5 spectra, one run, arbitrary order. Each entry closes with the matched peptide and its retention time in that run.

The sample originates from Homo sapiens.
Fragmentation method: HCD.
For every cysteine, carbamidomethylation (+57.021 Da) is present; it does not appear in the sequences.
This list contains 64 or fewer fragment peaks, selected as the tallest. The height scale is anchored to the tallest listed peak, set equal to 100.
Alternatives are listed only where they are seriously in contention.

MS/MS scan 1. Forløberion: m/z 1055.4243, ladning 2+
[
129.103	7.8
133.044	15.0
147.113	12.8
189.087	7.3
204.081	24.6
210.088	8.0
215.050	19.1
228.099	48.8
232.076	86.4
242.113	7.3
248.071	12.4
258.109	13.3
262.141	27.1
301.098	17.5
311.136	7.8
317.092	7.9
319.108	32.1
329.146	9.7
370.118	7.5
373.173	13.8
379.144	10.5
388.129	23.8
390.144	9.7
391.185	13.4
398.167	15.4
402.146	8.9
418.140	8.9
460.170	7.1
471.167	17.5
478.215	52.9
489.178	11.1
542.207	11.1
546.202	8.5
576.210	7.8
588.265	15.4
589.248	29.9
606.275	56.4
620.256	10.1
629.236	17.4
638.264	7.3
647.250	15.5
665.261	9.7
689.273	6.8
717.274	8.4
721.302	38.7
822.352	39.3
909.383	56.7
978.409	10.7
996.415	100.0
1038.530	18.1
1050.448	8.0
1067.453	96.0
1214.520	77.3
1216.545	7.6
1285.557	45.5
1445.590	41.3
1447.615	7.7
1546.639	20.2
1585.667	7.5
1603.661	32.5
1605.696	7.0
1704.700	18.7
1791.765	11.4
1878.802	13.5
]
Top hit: ACSSTGTCAFASSTDQSEDK (prob. 0.99)
Peak identities:
  129.103 y1-H2O
  133.044 immonium C(cam)
  147.113 y1
  189.087 ST internal
  204.081 a2
  232.076 b2
  248.071 CS internal
  262.141 y2
  301.098 b3-H2O
  319.108 b3
  373.173 y3-H2O
  379.144 CAF internal
  388.129 b4-H2O
  390.144 GTCA internal
  391.185 y3
  460.170 DQSE internal
  478.215 y4
  489.178 b5-H2O
  546.202 b6-H2O
  588.265 y5-H2O
  589.248 y5-NH3
  606.275 y5
  647.250 b7-H2O
  665.261 b7
  721.302 y6
  822.352 y7
  909.383 y8
  978.409 y9-H2O
  996.415 y9
  1067.453 y10
  1214.520 y11
  1285.557 y12
  1445.590 y13
  1546.639 y14
  1603.661 y15
  1704.700 y16
Elution time: 18.5 minutes

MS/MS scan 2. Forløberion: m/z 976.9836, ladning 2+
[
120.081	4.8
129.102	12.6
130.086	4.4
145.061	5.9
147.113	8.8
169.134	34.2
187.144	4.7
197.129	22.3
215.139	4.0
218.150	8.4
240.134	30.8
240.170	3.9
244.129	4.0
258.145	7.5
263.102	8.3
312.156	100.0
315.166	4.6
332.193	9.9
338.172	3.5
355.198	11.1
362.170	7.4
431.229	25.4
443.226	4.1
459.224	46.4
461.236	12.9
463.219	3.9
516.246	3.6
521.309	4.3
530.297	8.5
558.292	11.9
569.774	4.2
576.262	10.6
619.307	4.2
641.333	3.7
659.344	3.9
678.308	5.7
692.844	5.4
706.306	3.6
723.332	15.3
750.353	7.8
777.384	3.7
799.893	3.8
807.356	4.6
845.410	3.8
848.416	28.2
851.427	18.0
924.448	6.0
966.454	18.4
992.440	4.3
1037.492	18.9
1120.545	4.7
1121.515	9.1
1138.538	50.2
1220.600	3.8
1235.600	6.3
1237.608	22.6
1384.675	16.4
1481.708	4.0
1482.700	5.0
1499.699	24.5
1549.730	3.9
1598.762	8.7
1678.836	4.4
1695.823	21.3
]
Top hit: (+43.01)-TLPVDFVTADKFDENAK (prob. 0.99)
Peak identities:
  120.081 immonium F
  129.102 y1-H2O
  130.086 y1-NH3
  145.061 b1
  147.113 y1
  169.134 PV-CO internal
  197.129 PV internal
  218.150 y2
  240.134 b2-H2O
  244.129 DK internal
  258.145 b2
  263.102 DF internal
  312.156 PVD internal
  315.166 y3-NH3
  332.193 y3
  355.198 b3
  362.170 VDF internal
  443.226 y4-H2O
  459.224 PVDF internal
  461.236 y4
  463.219 DFVT internal
  558.292 PVDFV internal
  569.774 y10++
  576.262 y5
  619.307 y11++
  659.344 PVDFVT internal
  692.844 y12++
  706.306 y6-NH3
  723.332 y6
  750.353 y13++
  799.893 y14++
  848.416 y15++
  851.427 y7
  966.454 y8
  1037.492 y9
  1121.515 y10-NH3
  1138.538 y10
  1237.608 y11
  1384.675 y12
  1499.699 y13
  1598.762 y14
  1695.823 y15
Elution time: 60.9 minutes

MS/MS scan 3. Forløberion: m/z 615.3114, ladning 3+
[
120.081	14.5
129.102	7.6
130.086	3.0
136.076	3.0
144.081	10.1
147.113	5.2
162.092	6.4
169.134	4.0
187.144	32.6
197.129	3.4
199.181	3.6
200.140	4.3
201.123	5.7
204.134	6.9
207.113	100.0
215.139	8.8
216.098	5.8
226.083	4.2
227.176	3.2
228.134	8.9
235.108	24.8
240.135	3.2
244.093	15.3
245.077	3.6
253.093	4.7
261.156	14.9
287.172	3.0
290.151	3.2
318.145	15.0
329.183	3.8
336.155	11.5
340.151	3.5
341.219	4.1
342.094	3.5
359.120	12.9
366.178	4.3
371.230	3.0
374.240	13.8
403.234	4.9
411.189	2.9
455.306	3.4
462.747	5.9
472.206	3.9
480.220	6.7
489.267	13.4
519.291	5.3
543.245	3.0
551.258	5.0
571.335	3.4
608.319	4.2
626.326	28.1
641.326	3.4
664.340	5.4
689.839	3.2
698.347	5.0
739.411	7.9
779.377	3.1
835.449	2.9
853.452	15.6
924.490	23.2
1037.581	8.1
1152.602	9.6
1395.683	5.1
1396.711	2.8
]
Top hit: SFTLNEDLANIHDIGGK (prob. 0.99)
Peak identities:
  120.081 immonium F
  129.102 y1-H2O
  130.086 y1-NH3
  147.113 y1
  187.144 TL-CO internal
  197.129 TL-H2O internal
  200.140 LN-CO internal
  204.134 y2
  207.113 a2
  215.139 TL internal
  216.098 NE-CO internal
  226.083 NE-H2O internal
  228.134 LN internal
  235.108 b2
  244.093 NE internal
  245.077 ED internal
  253.093 HD internal
  261.156 y3
  318.145 b3-H2O
  329.183 TLN internal
  336.155 b3
  359.120 NED internal
  366.178 IHD internal
  374.240 y4
  462.747 y9++
  472.206 LNED internal
  480.220 NIHD internal
  489.267 y5
  519.291 y10++
  608.319 y6-H2O
  626.326 y6
  641.326 y12++
  689.839 y13-NH3++
  698.347 y13++
  739.411 y7
  835.449 y8-H2O
  853.452 y8
  924.490 y9
  1037.581 y10
  1152.602 y11
  1395.683 y13
Elution time: 53.2 minutes

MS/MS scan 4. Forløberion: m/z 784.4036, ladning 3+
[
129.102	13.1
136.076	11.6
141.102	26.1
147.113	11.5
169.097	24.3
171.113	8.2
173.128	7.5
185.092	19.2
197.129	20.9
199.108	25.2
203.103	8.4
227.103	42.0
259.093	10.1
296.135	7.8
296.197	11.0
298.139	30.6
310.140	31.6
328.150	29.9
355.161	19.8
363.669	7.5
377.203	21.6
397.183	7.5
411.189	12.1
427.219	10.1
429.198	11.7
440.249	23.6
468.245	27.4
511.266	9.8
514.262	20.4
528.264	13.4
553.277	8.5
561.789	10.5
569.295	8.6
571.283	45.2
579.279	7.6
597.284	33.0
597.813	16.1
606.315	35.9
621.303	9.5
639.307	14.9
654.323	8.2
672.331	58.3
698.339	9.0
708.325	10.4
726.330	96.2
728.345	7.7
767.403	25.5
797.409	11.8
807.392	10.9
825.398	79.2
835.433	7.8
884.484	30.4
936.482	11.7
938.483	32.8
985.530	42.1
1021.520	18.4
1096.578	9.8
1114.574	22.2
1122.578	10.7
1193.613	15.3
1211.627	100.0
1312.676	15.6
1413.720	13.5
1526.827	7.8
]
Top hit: PAEGLEEVLTTPETVLTGHTEK (prob. 0.99)
Peak identities:
  129.102 y1-H2O
  141.102 a2
  147.113 y1
  169.097 b2
  171.113 GL internal
  185.092 TT-H2O internal
  199.108 TP internal
  203.103 TT internal
  227.103 PE internal
  259.093 EE internal
  296.135 TGH internal
  298.139 b3
  310.140 TPE-H2O internal
  328.150 TPE internal
  355.161 b4
  377.203 y3
  397.183 TGHT internal
  427.219 PETV internal
  429.198 EGLE internal
  440.249 a5
  468.245 b5
  514.262 y4
  553.277 y5-H2O
  569.295 a6
  571.283 y5
  579.279 b6-H2O
  597.284 b6
  606.315 y11++
  654.323 y6-H2O
  672.331 y6
  698.339 a7
  708.325 b7-H2O
  726.330 b7
  767.403 y7-H2O
  797.409 a8
  807.392 b8-H2O
  825.398 b8
  884.484 y8
  938.483 b9
  985.530 y9
  1021.520 b10-H2O
  1114.574 y10
  1193.613 y11-H2O
  1211.627 y11
  1312.676 y12
  1413.720 y13
Elution time: 77.6 minutes

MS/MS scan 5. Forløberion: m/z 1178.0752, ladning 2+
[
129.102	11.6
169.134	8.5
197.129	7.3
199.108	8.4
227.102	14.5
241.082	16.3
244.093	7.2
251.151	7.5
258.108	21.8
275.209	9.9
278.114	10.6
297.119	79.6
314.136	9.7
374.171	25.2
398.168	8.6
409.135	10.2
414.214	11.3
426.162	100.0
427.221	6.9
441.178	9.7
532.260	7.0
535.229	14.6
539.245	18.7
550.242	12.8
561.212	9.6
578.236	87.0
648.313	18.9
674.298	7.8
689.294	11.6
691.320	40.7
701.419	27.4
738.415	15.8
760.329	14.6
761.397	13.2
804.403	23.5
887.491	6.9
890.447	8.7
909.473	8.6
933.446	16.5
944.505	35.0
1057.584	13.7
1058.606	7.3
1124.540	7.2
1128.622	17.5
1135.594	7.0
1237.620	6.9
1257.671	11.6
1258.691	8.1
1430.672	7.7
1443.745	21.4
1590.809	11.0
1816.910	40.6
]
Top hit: (-17.03)-QGQELPEFWEALGGEPSEIKK (prob. 0.99)
Peak identities:
  129.102 y1-H2O
  199.108 PE-CO internal
  227.102 PE internal
  244.093 GGE internal
  258.108 QE internal
  275.209 y2
  297.119 b3
  314.136 EPS internal
  374.171 PEF internal
  398.168 a4
  409.135 b4-NH3
  426.162 b4
  427.221 PSEI internal
  539.245 b5
  689.294 PEFWE internal
  701.419 y6
  760.329 PEFWEA internal
  887.491 y8
  944.505 y9
  1057.584 y10
  1128.622 y11
  1257.671 y12
  1443.745 y13
  1590.809 y14
  1816.910 y16
Elution time: 70.0 minutes